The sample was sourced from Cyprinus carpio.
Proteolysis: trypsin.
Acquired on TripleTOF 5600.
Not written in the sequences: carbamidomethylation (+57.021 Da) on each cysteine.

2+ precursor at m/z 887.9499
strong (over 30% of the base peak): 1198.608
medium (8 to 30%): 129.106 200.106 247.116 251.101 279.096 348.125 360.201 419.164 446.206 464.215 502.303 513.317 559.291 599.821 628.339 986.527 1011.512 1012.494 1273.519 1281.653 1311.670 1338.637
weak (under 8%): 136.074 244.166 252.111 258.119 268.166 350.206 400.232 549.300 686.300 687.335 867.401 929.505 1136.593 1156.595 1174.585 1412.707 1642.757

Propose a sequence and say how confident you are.
AQYTLPDGSTLDIGPAR [99%]

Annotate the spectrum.
400.23 y4; 513.32 y5; 628.34 y6; 929.51 y9; 986.53 y10; 1198.61 y12; 200.11 b2; 464.22 b4; 446.21 b4-H2O; 559.29 b5-H2O; 268.17 internal-IGP; 136.07 immonium Y

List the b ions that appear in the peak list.
b2 and b4.

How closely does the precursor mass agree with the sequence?
Calculation gives m/z 887.9521, hence an error of -2.5 ppm.

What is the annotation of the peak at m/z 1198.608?
m/z 1198.608: y12, the last 12 residues (PDGSTLDIGPAR), charge 1+.

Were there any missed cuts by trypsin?
There are none.